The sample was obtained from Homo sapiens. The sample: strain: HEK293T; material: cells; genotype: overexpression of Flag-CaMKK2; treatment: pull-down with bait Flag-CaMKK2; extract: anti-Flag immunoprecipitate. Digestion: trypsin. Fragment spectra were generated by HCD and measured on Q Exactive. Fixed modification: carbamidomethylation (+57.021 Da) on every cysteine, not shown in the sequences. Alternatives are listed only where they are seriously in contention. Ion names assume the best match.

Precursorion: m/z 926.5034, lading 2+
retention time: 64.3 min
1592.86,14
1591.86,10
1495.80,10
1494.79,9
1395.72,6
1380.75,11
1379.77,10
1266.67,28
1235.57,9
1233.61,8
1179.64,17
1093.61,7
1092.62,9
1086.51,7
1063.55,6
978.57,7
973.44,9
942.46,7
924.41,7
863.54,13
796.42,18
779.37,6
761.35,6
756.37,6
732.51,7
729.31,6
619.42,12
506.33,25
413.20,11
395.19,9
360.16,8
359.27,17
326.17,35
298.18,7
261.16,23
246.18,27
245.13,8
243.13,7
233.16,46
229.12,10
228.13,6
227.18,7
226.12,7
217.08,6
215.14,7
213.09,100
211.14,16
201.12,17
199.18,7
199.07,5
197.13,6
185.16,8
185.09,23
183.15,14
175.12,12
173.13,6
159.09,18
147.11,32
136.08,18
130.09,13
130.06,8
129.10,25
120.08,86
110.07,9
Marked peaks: 147.11 [y1], 246.18 [y2], 359.27 [y3], 506.33 [y4], 619.42 [y5], 732.51 [y6], 863.54 [y7], 978.57 [y8], 1092.62 [y9], 1179.64 [y10], 1266.67 [y11], 1379.77 [y12], 1494.79 [y13], 1591.86 [y14], 796.42 [y14++], 261.16 [b2], 129.10 [y1-H2O], 130.09 [y1-NH3], 233.16 [a2], 173.13 [internal LS-CO], 185.09 [internal PD-CO], 199.18 [internal LL-CO], 201.12 [internal LS], 213.09 [internal PD], 227.18 [internal LL], 229.12 [internal DL], 245.13 [internal FP], 326.17 [internal PDL], 360.16 [internal FPD], 413.20 [internal PDLS], 120.08 [imm(F)], 1495.80 [y13 isotope], 1592.86 [y14 isotope]
Assignment: IFPDLSSNDMLLFIVK (high, 99%)
Modified residues: none
Chemical formula: C87H138N18O24S
Monoisotopic mass: 1850.9852 Da
Intensity explained: 72%
Bond coverage: 14 of 15
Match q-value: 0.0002
Measured neutral mass: 1850.992 Da
Order not fixed by the main ion series: I1-F2